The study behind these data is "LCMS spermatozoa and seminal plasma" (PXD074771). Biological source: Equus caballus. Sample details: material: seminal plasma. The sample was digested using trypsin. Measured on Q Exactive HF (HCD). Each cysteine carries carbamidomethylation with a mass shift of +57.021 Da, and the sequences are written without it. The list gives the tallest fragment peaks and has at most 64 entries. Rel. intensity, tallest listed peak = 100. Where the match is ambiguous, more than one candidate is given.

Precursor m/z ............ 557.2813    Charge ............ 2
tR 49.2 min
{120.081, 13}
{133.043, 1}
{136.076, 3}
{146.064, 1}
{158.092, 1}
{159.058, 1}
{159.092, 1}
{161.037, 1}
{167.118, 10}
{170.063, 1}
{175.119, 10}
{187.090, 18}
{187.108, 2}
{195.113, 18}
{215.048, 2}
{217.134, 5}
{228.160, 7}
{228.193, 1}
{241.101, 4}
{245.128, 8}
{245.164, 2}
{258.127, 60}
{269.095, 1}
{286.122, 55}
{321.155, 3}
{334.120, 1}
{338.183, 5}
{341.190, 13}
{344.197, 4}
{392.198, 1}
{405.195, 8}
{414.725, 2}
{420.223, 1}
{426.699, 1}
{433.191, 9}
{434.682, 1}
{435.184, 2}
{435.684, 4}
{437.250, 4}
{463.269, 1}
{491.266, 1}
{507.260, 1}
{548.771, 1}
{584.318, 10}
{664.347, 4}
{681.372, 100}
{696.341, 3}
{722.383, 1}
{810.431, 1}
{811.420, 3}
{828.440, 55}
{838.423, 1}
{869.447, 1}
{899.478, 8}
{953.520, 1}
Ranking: not identified
Precursor neutral mass: 1112.548 Da